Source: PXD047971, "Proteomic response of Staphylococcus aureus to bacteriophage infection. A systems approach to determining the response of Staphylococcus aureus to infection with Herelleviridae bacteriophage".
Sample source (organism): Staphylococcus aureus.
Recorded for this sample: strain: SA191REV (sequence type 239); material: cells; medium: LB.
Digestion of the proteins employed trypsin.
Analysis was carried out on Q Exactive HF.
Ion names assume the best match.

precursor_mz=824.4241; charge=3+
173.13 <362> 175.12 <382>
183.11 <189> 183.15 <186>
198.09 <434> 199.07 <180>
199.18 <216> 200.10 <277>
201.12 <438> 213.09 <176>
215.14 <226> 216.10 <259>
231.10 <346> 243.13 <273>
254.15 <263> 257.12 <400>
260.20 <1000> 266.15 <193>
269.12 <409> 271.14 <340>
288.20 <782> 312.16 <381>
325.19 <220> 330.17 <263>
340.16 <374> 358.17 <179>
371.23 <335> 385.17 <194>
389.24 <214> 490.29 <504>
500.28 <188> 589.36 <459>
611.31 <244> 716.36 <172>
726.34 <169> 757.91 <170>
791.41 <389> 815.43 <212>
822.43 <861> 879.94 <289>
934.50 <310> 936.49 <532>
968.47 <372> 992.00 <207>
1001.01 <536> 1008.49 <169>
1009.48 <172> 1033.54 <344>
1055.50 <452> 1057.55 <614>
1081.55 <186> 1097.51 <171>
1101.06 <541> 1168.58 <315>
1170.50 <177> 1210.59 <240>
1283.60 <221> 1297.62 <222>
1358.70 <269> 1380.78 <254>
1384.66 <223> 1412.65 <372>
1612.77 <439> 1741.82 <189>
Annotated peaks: 260.20 [y2+]; 822.43 [y14++]; 1057.55 [y18++]; 1101.06 [y19++]; 1001.01 [y17++]; 936.49 [y16++]; 490.29 [y4+]; 589.36 [y5+]; 201.12 [internal SL]; 198.09 [internal QS-H2O]; 791.41 [y7+]; 312.16 [internal SLE-H2O]; 340.16 [b4-H2O+]; 173.13 [internal SL-CO]; 231.10 [internal TE]; 271.14 [b3+]; 371.23 [y3-H2O+]; 879.94 [y15++]; 200.10 [internal AQ]; 243.13 [internal LE]; 1358.70 [y12+]; 330.17 [internal SLE]; 216.10 [internal QS]; 215.14 [internal LE-CO]; 389.24 [y3+]; 992.00 [y17-H2O++]; 183.11 [internal SL-H2O]; 358.17 [b4+]; 213.09 [internal TE-H2O]; 757.91 [y13++]
Candidate: AAQSLELDERPLEDISDVTELK (prob. 0.50); or AAQSLELDERPLDEISDVTELK (prob. 0.40)
More than one sequence is compatible with the scan.